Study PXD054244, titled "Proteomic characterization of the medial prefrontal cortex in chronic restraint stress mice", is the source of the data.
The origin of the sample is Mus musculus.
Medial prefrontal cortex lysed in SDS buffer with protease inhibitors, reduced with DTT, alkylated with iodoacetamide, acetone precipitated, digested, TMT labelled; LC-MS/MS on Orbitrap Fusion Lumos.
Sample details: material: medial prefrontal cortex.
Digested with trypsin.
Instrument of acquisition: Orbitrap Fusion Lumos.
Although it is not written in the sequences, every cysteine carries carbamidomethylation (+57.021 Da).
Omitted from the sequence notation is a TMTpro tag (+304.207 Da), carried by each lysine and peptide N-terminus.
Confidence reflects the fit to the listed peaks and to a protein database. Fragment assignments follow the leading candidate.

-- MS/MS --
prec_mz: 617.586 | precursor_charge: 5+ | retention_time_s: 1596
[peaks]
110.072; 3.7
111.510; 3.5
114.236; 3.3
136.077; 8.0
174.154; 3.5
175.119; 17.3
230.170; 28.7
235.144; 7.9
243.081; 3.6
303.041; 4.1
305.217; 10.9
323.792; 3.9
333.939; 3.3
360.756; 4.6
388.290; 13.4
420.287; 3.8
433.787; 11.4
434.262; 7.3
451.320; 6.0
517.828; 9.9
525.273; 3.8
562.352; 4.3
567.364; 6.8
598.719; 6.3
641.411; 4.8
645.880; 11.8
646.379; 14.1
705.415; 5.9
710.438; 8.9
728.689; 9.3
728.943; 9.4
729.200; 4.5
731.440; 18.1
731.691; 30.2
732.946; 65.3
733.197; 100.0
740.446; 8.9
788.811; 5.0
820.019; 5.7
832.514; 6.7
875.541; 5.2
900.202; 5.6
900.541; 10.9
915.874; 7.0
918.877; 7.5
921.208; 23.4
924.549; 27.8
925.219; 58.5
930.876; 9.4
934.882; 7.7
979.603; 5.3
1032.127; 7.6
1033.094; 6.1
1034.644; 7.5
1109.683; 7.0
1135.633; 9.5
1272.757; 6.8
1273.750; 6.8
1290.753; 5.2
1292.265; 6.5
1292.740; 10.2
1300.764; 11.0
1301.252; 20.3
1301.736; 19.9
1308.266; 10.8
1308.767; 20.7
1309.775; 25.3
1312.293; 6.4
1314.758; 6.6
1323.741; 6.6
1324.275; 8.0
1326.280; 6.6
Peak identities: y1 at 175.119 | whole tag at 305.217 | y3^2 at 360.756 | b2^2 at 433.787 | b1 at 434.262 | b4^2 at 517.828 | b5^2 at 567.364 | b8^3 at 598.719 | b9^3 at 641.411 | y8^2 at 645.880 | y8^2 iso1 at 646.379 | b13^3 at 788.811 | y4-NH3 at 832.514 | b4 at 1034.644 | y14^2 at 1109.683 | y8-H2O at 1272.757 | y8-NH3 at 1273.750 | y8 at 1290.753
Proposed sequence: EKPAVLKDQQGQELKR
Probability: 90%
Mods: only the fixed ones; Calculated mass: 3082.8609 Da; Explained intensity: 17%; Bonds covered: 8 of 15; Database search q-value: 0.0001